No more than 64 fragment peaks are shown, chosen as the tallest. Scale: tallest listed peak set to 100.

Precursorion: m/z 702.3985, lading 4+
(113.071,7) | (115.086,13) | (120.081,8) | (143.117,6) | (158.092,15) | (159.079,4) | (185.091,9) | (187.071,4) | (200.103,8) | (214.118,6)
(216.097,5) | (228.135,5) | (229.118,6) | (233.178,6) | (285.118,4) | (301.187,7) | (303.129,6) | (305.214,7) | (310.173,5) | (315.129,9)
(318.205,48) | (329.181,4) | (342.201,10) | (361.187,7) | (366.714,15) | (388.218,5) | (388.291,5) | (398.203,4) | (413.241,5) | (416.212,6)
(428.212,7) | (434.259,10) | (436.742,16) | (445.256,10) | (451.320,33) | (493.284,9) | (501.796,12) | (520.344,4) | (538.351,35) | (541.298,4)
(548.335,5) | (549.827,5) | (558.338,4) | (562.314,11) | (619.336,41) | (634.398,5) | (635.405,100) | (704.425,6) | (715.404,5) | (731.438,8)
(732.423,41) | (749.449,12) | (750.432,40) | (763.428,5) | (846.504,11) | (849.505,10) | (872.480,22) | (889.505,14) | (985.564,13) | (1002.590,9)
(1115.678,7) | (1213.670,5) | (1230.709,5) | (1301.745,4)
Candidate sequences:
* (tmtpro)-EQGLR(cit)LLDAQLSTGGIVDPSK(tmtpro) - 90%
Formula: C110[13C]14H210N28[15N]4O40
Theoretical neutral mass: 2805.5733 Da
Bonds covered: 15 of 20
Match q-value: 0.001
Taxon: Homo sapiens
Order not shown by the fragments: L11-I16
Ions assigned: y1 (451.320), y2 (538.351), y3 (635.405), y3 2+ (318.205), y4 (750.432), y5 (849.505), b1 (434.259), b2 (562.314), b3 (619.336), b4 (732.423), b5 (889.505), b5 2+ (445.256), b6 (1002.590), b6 2+ (501.796), b7 (1115.678), b7 2+ (558.338), b8 (1230.709), b9 (1301.745), b10 2+ (715.404), y2-H2O (520.344), y4-H2O 2+ (366.714), b5-NH3 (872.480), b5-NH3 2+ (436.742), b6-NH3 (985.564), b6-NH3 2+ (493.284), b7-NH3 2+ (549.827), b8-NH3 (1213.670), b11-NH3 2+ (763.428), a4 (704.425), int. PS (185.091), int. DA (187.071), int. AQ (200.103), int. TGG (216.097), int. GGI (228.135), int. LD (229.118), int. STGG (303.129), int. DAQ (315.129), int. QLS (329.181), int. LLD (342.201), int. LLDA (413.241), int. LDAQ (428.212), tag ion (305.214)

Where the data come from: Organism: Homo sapiens. Conditions of this sample: run type: fraction series; material: spinal cord tissue; extract: high-pH reversed-phase peptide fraction; fraction: 87. Digestion of the proteins employed trypsin. Instrument = Orbitrap Astral; fragmentation = HCD.